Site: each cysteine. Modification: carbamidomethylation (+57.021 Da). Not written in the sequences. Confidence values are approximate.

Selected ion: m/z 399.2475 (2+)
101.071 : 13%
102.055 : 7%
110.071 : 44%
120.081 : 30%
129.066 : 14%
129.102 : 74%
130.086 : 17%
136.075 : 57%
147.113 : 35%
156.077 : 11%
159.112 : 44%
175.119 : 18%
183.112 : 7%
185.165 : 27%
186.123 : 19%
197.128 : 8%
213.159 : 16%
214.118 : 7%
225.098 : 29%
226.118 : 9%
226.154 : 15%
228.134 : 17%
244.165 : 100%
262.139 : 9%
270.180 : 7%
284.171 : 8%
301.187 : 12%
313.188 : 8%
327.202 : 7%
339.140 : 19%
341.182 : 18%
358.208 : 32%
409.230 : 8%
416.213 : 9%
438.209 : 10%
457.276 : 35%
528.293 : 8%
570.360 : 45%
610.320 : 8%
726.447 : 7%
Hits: {"AGVIVNPK": "99%"}
Modifications: none
Chemical formula: C36H64N10O10
Theoretical neutral mass: 796.4807 Da
Precursor mass error: -0.3 ppm
Matched intensity: 50%
Bond coverage: 7 of 7
Neutral mass: 796.480 Da
Peptide ends: one end was not made by the enzyme
What each peak is: {"101.071": "a2", "129.066": "b2", "129.102": "y1-H2O", "130.086": "y1-NH3", "147.113": "y1", "226.154": "y2-H2O", "228.134": "b3", "244.165": "y2", "270.180": "int GVI", "327.202": "int IVN", "341.182": "y3-NH3", "358.208": "y3", "457.276": "y4", "570.360": "y5", "726.447": "y7"}

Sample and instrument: Origin (species): Arabidopsis thaliana. The peptides come from proteins digested with trypsin. Spectra from Q Exactive Plus, fragmentation method HCD.